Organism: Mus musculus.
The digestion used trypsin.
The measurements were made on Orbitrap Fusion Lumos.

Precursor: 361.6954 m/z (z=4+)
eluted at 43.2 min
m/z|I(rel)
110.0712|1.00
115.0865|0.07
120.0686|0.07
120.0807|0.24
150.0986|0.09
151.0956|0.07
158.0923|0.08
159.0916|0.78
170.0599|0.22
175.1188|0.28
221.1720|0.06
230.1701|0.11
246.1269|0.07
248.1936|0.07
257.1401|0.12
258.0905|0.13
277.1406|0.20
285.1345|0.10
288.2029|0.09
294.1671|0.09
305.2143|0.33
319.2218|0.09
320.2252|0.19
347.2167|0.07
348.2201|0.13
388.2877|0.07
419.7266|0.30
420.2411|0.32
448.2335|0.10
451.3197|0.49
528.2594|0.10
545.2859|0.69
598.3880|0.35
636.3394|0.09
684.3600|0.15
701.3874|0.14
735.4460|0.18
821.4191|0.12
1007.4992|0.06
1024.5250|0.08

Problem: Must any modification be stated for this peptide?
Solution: Yes. Modification list: a TMTpro tag on the N-terminus and carbamidomethylation on C6.

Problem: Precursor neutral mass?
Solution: The calculation (m/z − 1.00728) × 4 returns 1442.752 Da.

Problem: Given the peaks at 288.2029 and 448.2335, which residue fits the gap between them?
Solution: Taking the difference yields 160.0306, in agreement with cysteine (C) with carbamidomethylation, residue mass 160.0306.

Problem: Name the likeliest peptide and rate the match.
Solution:
1. (tmtpro)-DWHRPC(cam)LR (very strong)

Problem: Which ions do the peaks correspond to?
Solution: imm. H at 110.0712, y1-NH3 at 158.0923, imm. W at 159.0916, y1 at 175.1188, internal PC(cam) at 258.0905, y2 at 288.2029, internal HR at 294.1671, whole tag at 305.2143, y6++ at 419.7266, b1 at 420.2411, y3 at 448.2335, y4-NH3 at 528.2594, y4 at 545.2859, y5-NH3 at 684.3600, y5 at 701.3874, y6-NH3 at 821.4191, y7-NH3 at 1007.4992, y7 at 1024.5250

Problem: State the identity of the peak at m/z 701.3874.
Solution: m/z 701.3874 corresponds to y5, i.e. the last 5 residues (RPCLR), charge 1+.

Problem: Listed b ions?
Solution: b1.

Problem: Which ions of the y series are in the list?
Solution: y1, y2, y3, y4, y5, y6 and y7.